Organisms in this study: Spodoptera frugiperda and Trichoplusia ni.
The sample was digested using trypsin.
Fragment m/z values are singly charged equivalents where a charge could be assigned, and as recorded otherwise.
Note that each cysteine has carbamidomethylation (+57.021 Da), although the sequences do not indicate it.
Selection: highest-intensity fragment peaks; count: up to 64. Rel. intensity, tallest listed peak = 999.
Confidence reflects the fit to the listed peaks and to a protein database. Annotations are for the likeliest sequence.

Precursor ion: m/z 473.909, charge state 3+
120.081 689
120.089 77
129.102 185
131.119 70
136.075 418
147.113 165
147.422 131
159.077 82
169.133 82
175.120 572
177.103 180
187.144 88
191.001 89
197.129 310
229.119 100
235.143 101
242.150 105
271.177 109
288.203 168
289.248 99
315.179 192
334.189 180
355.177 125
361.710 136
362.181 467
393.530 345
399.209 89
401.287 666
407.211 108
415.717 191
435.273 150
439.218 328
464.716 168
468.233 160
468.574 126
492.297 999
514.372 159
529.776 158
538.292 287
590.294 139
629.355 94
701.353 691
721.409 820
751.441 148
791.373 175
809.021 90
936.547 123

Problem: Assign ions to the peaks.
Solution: imm F (120.081), y1 (175.120), a2 (197.129), int. LD (229.119), y2-NH3 (271.177), y2 (288.203), y5 2+ (315.179), a3 (334.189), b3 (362.181), y7-NH3 2+ (407.211), y7 2+ (415.717), y3 (435.273), b8 2+ (464.716), precursor-NH3 3+ (468.233), y4 (492.297), y9 2+ (529.776), b5 (590.294), y5 (629.355), b7 (791.373)

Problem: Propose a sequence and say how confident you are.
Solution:
1) [-17.0265]-QLHLDSNHGFIR, 99%